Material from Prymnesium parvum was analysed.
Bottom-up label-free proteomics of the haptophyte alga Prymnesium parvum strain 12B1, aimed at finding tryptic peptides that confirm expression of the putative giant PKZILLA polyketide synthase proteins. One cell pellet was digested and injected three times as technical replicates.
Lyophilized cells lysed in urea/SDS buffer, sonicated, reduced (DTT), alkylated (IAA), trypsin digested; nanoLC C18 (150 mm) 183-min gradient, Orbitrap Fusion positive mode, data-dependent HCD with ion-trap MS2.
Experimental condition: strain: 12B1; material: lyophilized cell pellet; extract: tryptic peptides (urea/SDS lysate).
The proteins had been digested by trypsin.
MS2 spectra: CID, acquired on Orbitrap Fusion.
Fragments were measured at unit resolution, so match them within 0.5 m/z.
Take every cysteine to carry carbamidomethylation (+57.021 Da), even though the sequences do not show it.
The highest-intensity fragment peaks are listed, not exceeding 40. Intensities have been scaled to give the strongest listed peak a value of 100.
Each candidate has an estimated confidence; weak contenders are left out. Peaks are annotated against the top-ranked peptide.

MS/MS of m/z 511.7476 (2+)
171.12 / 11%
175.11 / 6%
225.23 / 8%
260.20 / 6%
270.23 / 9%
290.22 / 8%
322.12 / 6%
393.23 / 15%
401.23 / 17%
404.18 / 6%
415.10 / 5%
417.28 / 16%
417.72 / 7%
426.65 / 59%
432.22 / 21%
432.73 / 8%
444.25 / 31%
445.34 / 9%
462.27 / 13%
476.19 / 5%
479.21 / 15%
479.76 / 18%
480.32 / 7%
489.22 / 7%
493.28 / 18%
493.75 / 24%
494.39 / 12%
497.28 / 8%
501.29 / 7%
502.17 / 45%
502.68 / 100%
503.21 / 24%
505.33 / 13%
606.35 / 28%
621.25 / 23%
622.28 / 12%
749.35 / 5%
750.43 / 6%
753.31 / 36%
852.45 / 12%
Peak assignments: y1 +R = 175.11, y2 +D = 290.22, y3 +N = 404.18, y4 +T = 505.33, y5 +T = 606.35, y6 +M[+15.9949] = 753.31, y7 +V = 852.45, y7(2+) = 426.65, y8(2+) +A = 462.27, b2 +VA = 171.12, b3 +V = 270.23, b4 +M[+15.9949] = 417.28, y7-H2O(2+) = 417.72, b5-NH3 = 501.29, prec-H2O(2+) = 502.68
Top candidate: VAVM[+15.9949]TTNDR
Confidence: 99%
Other candidates: none
Molecular formula: C40H71N13O16S
Precursor mass error: -5.5 ppm
Cleavages seen: 8 of 8
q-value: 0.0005
Protein: Redoxin domain-containing protein (AB1Y20_017343, A0AB34JK80)
Position in protein: 164-172
Species: Prymnesium parvum
Order not fixed by the main ion series: none